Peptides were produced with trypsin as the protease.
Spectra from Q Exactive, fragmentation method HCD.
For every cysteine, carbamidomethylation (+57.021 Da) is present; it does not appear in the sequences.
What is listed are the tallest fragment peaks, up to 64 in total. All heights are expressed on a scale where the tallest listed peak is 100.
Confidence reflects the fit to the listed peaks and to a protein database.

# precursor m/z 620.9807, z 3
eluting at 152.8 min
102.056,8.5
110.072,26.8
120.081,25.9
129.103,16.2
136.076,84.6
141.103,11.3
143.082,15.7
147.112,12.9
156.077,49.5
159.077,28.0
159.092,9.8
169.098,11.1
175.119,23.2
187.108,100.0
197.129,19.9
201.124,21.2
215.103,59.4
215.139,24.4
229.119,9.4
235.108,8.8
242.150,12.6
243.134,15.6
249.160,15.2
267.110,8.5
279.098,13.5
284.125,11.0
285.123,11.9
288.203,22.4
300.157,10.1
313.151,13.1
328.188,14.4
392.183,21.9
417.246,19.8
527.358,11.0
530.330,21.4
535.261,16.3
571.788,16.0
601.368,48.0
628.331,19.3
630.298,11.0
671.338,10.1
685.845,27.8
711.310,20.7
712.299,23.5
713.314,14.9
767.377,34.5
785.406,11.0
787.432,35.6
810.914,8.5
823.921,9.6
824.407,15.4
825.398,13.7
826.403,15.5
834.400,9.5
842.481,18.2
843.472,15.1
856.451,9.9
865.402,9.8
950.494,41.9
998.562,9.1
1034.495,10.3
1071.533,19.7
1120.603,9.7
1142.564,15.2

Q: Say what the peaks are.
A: 156.077 (y1) | 285.123 (y2) | 535.261 (y4) | 785.406 (y6) | 856.451 (y7) | 1071.533 (y9) | 1142.564 (y10) | 571.788 (y10++) | 628.331 (y11++) | 685.845 (y12++) | 767.377 (y13++) | 823.921 (y14++) | 215.103 (b2) | 328.188 (b3) | 267.110 (y2-H2O) | 187.108 (a2) | 159.077 (AS internal) | 201.124 (DI-CO internal) | 215.139 (LE-CO internal) | 229.119 (DI internal) | 243.134 (LE internal) | 279.098 (YD internal) | 300.157 (DIA internal) | 392.183 (IYD internal) | 102.056 (immonium E) | 110.072 (immonium H) | 136.076 (immonium Y)

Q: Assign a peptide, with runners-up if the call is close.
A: DVIYDIASQAHIHLEH (confident)

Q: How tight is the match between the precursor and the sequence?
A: A theoretical m/z of 620.9795 puts the error at +2.0 ppm.

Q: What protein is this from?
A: NADH dehydrogenase (ubiquinone) complex I, assembly factor 6 (NDUFAF6, A0A1D5PQC5, Gallus gallus), residues 249 to 264.